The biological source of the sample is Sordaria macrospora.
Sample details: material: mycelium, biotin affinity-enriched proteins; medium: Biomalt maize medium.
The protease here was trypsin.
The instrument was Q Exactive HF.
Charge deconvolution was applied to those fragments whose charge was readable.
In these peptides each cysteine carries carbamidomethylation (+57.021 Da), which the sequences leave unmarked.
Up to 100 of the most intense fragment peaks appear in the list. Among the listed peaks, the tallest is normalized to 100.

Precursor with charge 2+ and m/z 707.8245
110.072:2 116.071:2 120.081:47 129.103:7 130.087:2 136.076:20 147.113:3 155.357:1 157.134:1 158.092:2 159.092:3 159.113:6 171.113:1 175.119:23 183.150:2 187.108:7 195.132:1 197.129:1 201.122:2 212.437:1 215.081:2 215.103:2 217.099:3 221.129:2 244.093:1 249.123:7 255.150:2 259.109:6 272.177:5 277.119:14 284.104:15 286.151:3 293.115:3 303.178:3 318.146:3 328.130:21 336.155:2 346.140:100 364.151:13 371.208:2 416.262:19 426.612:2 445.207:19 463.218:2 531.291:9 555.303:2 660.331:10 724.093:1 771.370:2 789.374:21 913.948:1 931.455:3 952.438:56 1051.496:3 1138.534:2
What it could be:
1. [Formyl]-TFSVYEEDLQR (90%)
Precursor error: -4.8 ppm
Explained intensity: 80%
Bond coverage: 9 of 10
Marked peaks: 120.081 -> immonium F, 136.076 -> immonium Y, 158.092 -> y_1-17, 159.113 -> int. SV-28, 175.119 -> y_1, 187.108 -> int. SV, 249.123 -> a_2, 259.109 -> b_2-18, 277.119 -> b_2, 286.151 -> y_2-17, 293.115 -> int. YE, 303.178 -> y_2, 336.155 -> a_3, 346.140 -> b_3-18, 364.151 -> b_3, 416.262 -> y_3, 445.207 -> b_4-18, 463.218 -> b_4, 531.291 -> y_4, 660.331 -> y_5, 771.370 -> y_6-18, 789.374 -> y_6, 952.438 -> y_7, 1051.496 -> y_8, 1138.534 -> y_9